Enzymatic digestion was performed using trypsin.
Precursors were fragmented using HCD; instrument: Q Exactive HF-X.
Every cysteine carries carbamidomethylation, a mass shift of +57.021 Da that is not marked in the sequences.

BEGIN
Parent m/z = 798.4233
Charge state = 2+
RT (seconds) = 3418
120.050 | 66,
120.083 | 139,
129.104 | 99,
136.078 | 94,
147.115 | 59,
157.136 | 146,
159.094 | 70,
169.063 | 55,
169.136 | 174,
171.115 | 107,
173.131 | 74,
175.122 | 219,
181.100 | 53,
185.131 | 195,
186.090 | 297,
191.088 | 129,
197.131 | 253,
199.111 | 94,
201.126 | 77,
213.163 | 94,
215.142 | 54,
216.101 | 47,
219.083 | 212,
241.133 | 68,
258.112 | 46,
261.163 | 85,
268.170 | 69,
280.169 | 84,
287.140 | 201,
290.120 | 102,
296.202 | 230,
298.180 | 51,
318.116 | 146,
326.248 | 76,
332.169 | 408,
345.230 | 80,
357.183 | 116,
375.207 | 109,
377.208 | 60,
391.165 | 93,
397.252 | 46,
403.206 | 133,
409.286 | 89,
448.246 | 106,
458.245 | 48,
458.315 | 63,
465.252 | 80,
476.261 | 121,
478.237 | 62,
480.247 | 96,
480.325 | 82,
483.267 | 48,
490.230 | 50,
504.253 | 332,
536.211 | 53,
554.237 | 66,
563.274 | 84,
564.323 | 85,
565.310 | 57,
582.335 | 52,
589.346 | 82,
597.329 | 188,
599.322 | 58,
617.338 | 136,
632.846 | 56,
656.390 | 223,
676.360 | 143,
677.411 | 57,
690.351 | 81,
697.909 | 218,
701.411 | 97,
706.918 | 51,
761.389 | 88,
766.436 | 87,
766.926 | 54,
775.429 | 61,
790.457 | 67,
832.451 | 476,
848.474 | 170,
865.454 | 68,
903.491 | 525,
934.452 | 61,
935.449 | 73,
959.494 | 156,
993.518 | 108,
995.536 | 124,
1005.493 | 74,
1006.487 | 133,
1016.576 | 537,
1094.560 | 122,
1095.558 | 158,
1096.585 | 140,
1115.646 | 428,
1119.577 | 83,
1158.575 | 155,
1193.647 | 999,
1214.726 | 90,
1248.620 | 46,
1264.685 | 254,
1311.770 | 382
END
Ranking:
* LAM[+15.9949]APTFFNEIAVR	0.99
Modified residues: oxidation on M3
Theoretical neutral mass: 1594.8177 Da
Mass error: +9.0 ppm
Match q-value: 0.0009
Source protein: Glucose-6-phosphate 1-dehydrogenase (zwf, A0A1D2LZM3)
Organism: Brochothrix thermosphacta
Peptide ends: one end was not made by the enzyme
Stretches of unproven order: L1-A2, N9-E10, A12-V13
Interpreted peaks:
120.083 → immonium F
157.136 → a(2)
175.122 → y(1)
185.131 → b(2)
268.170 → b(3)-CH4SO
290.120 → internal AM[+15.9949]A
332.169 → b(3)
345.230 → y(3)
357.183 → internal NEI
391.165 → internal FNE
403.206 → b(4)
458.315 → y(4)
504.253 → internal FNEI
597.329 → y(10)++
632.846 → y(11)++
701.411 → y(6)
848.474 → y(7)
995.536 → y(8)
1096.585 → y(9)
1193.647 → y(10)
1264.685 → y(11)